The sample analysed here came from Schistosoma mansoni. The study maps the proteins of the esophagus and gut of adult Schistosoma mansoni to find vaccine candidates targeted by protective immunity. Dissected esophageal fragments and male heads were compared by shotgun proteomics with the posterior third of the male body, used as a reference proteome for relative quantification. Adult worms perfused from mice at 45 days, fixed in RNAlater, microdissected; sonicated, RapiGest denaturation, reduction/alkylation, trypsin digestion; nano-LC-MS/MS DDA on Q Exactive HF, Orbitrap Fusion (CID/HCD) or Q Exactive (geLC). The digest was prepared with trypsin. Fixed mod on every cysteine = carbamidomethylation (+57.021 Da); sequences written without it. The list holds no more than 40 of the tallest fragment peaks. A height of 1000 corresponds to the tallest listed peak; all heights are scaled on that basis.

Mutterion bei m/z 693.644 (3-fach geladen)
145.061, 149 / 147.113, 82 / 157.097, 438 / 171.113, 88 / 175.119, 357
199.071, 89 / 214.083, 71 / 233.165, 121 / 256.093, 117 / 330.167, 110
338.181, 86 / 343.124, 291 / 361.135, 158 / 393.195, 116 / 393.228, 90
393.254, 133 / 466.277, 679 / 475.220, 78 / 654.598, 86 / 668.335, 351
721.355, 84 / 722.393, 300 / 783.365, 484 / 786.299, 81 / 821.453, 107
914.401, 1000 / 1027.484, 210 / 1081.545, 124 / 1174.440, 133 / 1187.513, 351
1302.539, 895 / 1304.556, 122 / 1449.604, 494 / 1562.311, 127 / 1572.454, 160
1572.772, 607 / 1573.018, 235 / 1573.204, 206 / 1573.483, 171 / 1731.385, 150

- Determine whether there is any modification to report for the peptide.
  Modifications to report: none.

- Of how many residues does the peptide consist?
  It has 18 residues.

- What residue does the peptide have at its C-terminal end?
  Lysine [K].

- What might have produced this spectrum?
  GVSGSELFDCIMDSDYRK
Confidence: 99%

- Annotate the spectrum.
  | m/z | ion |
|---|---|
| 145.061 | internal SG |
| 147.113 | y1 |
| 157.097 | b2 |
| 330.167 | internal SEL |
| 361.135 | internal SGSE |
| 466.277 | y3 |
| 668.335 | y5 |
| 783.365 | y6 |
| 914.401 | y7 |
| 1027.484 | y8 |
| 1187.513 | y9 |
| 1302.539 | y10 |
| 1449.604 | y11 |

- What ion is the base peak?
  Identity of m/z 914.401: y7 - the last 7 residues (MDSDYRK), charge 1+.

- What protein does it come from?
  START domain-containing protein (A0A5K4F590), residues 61 to 78.

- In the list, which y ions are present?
  y1, y3, y5, y6, y7, y8, y9, y10 and y11.